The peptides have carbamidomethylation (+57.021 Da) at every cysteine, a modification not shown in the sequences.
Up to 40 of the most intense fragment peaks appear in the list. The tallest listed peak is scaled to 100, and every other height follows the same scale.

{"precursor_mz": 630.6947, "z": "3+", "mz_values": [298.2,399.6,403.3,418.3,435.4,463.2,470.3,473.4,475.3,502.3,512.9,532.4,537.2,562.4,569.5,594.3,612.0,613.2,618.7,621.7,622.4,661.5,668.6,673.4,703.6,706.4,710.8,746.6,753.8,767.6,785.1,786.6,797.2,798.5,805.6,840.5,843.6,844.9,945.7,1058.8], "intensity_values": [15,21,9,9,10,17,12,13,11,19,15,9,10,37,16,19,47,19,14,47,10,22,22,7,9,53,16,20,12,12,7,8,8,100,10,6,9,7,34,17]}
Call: VR(+10)EAGFDPAAVVVVATIR(+10)
Chance of being right: 90%
PTMs: a heavy SILAC label on R2 and a heavy SILAC label on R18
Molecular formula: C72[13C]12H140N16[15N]8O24
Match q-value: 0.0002
Protein: Formate--tetrahydrofolate ligase (fhs, A6QHR5)
Organism: Staphylococcus aureus
Interpreted peaks:
y2: 298.2
y4: 470.3
b10^2: 512.9
b11^2: 562.4
y5: 569.5
b12^2: 612.0
b13^2: 661.5
y6: 668.6
b15^2: 746.6
y7: 767.6
b16^2: 797.2

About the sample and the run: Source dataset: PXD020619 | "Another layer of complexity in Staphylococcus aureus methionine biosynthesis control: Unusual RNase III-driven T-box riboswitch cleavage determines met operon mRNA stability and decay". Organism(s): Staphylococcus aureus subsp. aureus str. Newman. Sample conditions: strain: Newman; material: cells; medium: chemically defined medium without methionine; treatment: methionine addition after methionine deprivation; dose: 10 mM methionine. Proteins were digested with trypsin. The fragment scans are low resolution (about ±0.5 m/z).